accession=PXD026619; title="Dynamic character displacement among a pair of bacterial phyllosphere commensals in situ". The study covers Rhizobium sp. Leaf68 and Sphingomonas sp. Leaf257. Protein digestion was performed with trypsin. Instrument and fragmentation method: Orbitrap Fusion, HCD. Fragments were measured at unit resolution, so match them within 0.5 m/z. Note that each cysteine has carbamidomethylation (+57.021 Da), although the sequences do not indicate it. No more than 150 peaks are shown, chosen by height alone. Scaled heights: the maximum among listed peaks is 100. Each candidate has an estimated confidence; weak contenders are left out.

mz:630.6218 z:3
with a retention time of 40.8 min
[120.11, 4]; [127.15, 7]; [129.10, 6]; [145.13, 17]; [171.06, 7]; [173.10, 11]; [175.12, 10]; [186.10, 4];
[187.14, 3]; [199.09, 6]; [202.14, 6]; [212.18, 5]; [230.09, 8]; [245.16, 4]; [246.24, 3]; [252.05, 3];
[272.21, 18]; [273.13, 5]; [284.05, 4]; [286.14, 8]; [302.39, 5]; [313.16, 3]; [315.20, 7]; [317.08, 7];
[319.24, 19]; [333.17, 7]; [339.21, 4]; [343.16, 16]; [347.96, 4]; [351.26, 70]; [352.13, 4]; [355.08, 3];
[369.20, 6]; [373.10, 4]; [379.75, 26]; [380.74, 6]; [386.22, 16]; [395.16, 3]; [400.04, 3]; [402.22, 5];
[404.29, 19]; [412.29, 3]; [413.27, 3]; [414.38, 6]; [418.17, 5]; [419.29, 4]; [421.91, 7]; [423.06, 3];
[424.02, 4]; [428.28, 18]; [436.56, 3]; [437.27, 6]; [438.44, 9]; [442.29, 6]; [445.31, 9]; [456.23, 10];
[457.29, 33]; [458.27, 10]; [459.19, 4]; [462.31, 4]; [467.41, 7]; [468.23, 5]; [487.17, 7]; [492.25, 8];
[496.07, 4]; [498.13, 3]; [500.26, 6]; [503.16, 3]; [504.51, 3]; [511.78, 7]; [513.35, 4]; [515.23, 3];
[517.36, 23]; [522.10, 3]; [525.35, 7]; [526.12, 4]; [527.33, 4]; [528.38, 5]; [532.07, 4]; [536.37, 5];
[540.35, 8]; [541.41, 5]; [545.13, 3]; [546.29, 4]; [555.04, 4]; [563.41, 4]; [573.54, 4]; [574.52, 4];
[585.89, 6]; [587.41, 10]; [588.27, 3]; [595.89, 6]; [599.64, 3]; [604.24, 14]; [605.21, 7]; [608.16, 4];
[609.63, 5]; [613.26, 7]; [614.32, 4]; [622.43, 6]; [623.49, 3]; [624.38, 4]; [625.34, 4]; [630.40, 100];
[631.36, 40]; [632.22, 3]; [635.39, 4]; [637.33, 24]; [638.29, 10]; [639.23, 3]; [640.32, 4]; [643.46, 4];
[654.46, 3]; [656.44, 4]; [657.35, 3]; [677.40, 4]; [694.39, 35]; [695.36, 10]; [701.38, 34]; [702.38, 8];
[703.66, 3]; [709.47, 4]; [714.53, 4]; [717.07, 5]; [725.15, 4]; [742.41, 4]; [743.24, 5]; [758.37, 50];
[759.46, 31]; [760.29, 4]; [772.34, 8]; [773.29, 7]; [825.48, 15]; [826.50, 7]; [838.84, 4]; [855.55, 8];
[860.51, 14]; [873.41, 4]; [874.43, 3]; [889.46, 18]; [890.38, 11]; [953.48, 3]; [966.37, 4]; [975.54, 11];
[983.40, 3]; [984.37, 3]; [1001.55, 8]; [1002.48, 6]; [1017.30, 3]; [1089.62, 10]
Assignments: {"171.06": "b2", "175.12": "y1", "272.21": "y2", "286.14": "b3", "315.20": "a4", "343.16": "b4", "351.26": "y6^2", "369.20": "y3-17", "379.75": "y7^2", "386.22": "y3", "428.28": "a5 or b9-18^2", "437.27": "b9^2", "445.31": "y8^2", "456.23": "b5", "457.29": "y4", "458.27": "y4 13C", "492.25": "b10-18^2", "604.24": "y5", "605.21": "y5 13C", "640.32": "b7-17", "701.38": "y6", "702.38": "y6 13C", "758.37": "y7", "759.46": "y7 13C", "772.34": "b8", "860.51": "y16^2", "873.41": "b9", "889.46": "y8", "890.38": "y8 13C", "1001.55": "b10", "1002.48": "b10 13C"}
Top candidate: IGDGLSNDTQMGPM(+15.99)ANPR 99%
Elemental formula: C75H124N24O29S2; Calculated monoisotopic mass: 1888.8407 Da; Precursor error: +1.5 ppm; Bonds covered: 14 of 17; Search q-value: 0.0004